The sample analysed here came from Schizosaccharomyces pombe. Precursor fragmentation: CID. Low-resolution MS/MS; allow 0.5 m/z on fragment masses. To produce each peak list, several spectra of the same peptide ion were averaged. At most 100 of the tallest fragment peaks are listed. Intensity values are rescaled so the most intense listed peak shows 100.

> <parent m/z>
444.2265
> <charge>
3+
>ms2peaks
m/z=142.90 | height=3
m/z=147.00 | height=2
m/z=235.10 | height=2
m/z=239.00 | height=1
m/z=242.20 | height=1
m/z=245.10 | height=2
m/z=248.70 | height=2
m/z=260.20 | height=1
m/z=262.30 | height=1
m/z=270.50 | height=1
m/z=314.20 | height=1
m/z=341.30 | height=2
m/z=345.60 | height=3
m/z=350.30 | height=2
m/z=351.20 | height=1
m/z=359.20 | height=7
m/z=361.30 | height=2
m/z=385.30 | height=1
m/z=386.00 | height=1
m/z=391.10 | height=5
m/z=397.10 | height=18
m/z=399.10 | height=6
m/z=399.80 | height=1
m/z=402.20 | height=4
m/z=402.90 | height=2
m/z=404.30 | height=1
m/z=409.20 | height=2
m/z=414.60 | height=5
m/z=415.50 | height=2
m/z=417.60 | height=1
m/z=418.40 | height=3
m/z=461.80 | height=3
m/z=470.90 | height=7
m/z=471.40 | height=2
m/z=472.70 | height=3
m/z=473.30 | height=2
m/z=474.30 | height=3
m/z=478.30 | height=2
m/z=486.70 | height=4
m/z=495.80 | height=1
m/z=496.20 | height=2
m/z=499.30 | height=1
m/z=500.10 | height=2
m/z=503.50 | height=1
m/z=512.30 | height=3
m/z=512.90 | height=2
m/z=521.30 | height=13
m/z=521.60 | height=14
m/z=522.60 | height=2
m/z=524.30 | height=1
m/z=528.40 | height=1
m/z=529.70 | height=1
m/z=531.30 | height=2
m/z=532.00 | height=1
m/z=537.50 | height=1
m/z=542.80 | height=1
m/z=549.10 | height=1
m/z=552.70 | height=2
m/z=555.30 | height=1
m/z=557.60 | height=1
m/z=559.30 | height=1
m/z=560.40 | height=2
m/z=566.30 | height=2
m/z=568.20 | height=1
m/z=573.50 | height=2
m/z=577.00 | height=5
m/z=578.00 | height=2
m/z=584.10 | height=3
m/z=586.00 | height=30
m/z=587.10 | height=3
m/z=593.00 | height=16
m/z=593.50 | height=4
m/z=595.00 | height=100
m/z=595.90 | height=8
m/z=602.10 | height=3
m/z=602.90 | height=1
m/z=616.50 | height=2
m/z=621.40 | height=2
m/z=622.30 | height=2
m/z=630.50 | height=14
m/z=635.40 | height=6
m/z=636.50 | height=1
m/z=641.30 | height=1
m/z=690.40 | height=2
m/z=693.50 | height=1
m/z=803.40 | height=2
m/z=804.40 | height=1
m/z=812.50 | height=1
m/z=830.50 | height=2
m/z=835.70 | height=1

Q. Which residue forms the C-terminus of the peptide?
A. Lysine, K.

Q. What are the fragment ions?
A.
ion	m/z
y10++	595.00
y10-H2O++	586.00
y10+++	397.10
b11++	593.00
y9++	521.60
y11++	630.50
y8++	470.90
y3	359.20
b4	391.10
b9++	486.70
y7++	402.20
b2	142.90
b8++	418.40
y6++	345.60

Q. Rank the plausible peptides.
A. AAFTHLGHHPDK
Est. probability: 99%

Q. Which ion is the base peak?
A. The ion y10++ accounts for m/z 595.00: the last 10 residues (FTHLGHHPDK), charge 2+.

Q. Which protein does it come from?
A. Elongation factor 3 (tef3, O94489), residues 745 to 756.

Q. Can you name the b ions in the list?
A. b2, b4, b8, b9 and b11.

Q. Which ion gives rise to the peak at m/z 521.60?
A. That's y9++ at m/z 521.60, in other words the last 9 residues (THLGHHPDK), charge 2+.